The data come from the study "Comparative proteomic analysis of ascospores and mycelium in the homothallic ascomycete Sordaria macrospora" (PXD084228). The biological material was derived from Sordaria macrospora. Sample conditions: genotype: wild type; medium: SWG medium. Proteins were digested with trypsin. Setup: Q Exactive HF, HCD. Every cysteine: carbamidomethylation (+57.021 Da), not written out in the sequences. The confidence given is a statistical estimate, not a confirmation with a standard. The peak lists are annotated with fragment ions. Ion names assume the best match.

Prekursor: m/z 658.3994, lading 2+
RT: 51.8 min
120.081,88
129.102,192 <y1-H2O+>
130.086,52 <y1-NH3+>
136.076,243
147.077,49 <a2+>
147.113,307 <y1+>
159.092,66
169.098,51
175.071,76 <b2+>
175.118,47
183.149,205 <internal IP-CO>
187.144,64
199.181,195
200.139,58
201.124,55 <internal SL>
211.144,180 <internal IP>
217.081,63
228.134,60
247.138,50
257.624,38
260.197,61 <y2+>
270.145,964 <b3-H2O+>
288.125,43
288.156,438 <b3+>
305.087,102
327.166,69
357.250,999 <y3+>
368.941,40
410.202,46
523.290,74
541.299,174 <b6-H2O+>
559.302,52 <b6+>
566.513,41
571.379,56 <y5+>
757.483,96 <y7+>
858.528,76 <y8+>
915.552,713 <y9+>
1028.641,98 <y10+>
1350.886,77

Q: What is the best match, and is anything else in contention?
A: SSLIGTSVTIPIK
Certainty: 99%

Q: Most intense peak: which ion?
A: The identity of the m/z 357.250 peak is y3+: the last 3 residues (PIK), charge 1+.